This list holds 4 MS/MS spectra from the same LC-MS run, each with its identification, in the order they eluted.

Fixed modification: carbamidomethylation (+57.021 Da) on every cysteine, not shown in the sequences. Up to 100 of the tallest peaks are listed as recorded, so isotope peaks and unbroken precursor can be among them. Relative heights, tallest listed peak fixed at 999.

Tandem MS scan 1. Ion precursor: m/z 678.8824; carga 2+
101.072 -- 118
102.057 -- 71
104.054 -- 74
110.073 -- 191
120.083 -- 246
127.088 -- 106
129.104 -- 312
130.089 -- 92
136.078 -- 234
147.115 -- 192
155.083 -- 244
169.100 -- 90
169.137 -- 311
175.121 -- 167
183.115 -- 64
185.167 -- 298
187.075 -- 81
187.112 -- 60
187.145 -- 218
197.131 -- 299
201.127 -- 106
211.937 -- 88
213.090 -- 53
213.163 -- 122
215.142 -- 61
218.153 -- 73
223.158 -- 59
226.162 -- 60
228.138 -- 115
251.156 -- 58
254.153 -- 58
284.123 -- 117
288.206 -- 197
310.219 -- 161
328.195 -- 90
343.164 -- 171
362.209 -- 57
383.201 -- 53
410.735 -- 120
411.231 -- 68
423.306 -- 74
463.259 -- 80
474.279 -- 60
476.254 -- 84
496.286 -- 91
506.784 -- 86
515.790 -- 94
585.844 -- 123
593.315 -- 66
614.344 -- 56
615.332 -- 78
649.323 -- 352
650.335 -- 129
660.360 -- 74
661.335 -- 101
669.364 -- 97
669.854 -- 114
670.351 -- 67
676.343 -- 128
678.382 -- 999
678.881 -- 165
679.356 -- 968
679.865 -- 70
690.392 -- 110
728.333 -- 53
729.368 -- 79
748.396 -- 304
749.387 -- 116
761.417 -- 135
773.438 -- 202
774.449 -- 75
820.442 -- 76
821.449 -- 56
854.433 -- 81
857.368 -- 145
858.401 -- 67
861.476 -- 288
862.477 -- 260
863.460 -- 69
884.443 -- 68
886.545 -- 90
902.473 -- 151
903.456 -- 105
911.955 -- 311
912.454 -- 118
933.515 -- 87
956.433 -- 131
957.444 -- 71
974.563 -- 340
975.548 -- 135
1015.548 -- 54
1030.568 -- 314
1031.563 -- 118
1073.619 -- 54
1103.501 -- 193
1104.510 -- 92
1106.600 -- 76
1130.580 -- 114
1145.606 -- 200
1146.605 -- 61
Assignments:
  147.115 y1 +K
  362.209 y4 +GTG
  463.259 y5 +T
  649.323 y7 +GE
  748.396 y8 +V
  861.476 y9 +L
  974.563 y10 +L
  1073.619 y11 +V
  585.844 y12²⁺ +P
  187.075 b2 +GE
  284.123 b3 +P
  383.201 b4 +V
  496.286 b5 +L
  129.104 y1-H2O
  130.089 y1-NH3
  187.112 y2-NH3
  678.881 precursor²⁺
  102.057 E immonium
  862.477 y9 13C
Proposed peptide: GEPVLLVGETGTGK, secure
Bonds covered: 9 of 13
Observed mass: 1355.750 Da
Order not fixed by the main ion series: G1-E2, G8-E9, G11-G13
Likely also present: LNDLEDALQQAK (2+, m/z 679.36): y2 218.153, b2 228.138, b3 343.164, b8 884.443, y8 902.473, y10 1130.580

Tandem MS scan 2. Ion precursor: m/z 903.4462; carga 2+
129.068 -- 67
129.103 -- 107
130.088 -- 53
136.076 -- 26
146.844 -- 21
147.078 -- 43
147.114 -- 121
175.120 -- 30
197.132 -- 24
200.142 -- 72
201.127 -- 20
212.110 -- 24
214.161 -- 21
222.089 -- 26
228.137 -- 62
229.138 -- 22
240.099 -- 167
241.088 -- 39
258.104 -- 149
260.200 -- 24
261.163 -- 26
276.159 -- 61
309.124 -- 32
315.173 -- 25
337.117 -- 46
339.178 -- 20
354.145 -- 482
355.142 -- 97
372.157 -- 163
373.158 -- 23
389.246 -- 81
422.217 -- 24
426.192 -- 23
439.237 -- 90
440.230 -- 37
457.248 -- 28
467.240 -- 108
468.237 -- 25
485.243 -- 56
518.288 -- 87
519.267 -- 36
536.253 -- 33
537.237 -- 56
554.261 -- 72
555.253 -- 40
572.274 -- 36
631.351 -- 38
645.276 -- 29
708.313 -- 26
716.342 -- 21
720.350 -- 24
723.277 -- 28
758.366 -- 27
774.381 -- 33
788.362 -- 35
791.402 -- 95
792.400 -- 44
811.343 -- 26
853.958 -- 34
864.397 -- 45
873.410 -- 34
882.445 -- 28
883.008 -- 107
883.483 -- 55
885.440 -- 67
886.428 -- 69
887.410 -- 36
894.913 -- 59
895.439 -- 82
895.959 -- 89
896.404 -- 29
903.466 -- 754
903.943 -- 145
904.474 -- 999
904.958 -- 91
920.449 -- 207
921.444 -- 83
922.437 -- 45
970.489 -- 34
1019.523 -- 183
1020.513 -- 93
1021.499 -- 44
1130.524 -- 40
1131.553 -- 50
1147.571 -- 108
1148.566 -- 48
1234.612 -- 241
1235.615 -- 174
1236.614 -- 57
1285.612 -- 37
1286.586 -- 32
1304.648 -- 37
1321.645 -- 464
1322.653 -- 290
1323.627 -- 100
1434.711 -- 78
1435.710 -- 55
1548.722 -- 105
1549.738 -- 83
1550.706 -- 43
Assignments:
  147.114 y1 +K
  276.159 y2 +E
  389.246 y3 +L
  518.288 y4 +E
  791.402 y6 +CL
  920.449 y7 +E
  1019.523 y8 +V
  1147.571 y9 +Q
  1234.612 y10 +S
  1321.645 y11 +S
  1434.711 y12 +L
  258.104 b2 +EQ
  372.157 b3 +N
  485.243 b4 +L
  572.274 b5 +S
  886.428 b8 +SQV
  129.103 y1-H2O
  130.088 y1-NH3
  774.381 y6-NH3
  240.099 b2-H2O
  241.088 b2-NH3
  354.145 b3-H2O
  554.261 b5-H2O
  555.253 b5-NH3
  457.248 a4
  894.913 precursor-NH3²⁺
  200.142 int NL-CO
  201.127 int LS
  228.137 int NL
  229.138 int NL 13C
  373.158 b3 13C
  792.400 y6 13C
  1148.566 y9 13C
  1235.615 y10 13C
  1236.614 y10 13C2
  1322.653 y11 13C
  1435.710 y12 13C
Proposed peptide: EQNLSSQVECLELEK, secure
Bonds covered: 12 of 14
Observed mass: 1804.878 Da
Order not fixed by the main ion series: E1-Q2, C10-L11

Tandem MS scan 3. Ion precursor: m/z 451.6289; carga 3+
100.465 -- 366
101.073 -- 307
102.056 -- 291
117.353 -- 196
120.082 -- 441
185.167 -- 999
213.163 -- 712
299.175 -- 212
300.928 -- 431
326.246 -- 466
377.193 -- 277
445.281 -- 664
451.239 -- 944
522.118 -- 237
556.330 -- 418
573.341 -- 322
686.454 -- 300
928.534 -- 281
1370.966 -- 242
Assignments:
  445.281 y4
  573.341 y5 +Q
  213.163 b2 +VL
  326.246 b3 +L
  185.167 a2
  299.175 int LQG
  101.073 Q immonium
  102.056 E immonium
Proposed peptide: VLLVLELQGLQK, probable
Bonds covered: 4 of 11
Observed mass: 1351.865 Da
Order not fixed by the main ion series: V1-L2, V4-L7, G9-K12

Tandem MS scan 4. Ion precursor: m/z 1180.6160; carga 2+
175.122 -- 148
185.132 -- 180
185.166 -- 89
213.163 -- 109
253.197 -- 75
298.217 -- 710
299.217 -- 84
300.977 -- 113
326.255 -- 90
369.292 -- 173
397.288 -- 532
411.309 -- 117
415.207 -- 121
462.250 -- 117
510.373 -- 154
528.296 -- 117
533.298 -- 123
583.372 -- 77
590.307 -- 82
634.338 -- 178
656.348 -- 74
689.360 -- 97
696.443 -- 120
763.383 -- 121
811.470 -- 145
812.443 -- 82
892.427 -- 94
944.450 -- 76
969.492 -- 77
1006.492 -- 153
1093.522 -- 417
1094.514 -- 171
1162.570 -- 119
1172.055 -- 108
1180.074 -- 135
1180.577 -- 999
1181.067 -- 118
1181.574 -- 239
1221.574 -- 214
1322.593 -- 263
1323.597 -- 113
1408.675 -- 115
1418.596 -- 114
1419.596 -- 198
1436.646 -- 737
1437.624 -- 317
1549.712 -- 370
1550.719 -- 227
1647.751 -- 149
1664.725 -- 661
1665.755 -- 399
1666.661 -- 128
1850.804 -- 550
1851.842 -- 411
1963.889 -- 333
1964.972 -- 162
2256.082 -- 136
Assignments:
  175.122 y1 +R
  462.250 y4 +GMV
  533.298 y5 +A
  634.338 y6 +T
  763.383 y7 +E
  892.427 y8 +E
  1221.574 y11 +QSN
  1322.593 y12 +T
  1436.646 y13 +N
  1549.712 y14 +I
  1664.725 y15 +D
  1850.804 y16 +W
  1963.889 y17 +L
  185.132 b2 +AL
  298.217 b3 +L
  397.288 b4 +V
  510.373 b5 +L
  696.443 b6 +W
  811.470 b7 +D
  1419.596 y13-NH3
  1647.751 y15-NH3
  299.217 b3 13C
  1323.597 y12 13C
  1550.719 y14 13C
Proposed peptide: ALLVLWDINTQSNEETAGMVR, secure
Bonds covered: 15 of 20
Observed mass: 2359.217 Da
Order not fixed by the main ion series: A1-L2, Q11-N13, G18-V20

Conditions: Species: Homo sapiens. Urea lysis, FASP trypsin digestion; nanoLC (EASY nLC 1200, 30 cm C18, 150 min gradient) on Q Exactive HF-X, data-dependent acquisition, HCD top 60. Conditions of this sample: strain: HK-2; material: cells; treatment: sodium oxalate. For digestion, trypsin was used. Fragmentation: HCD.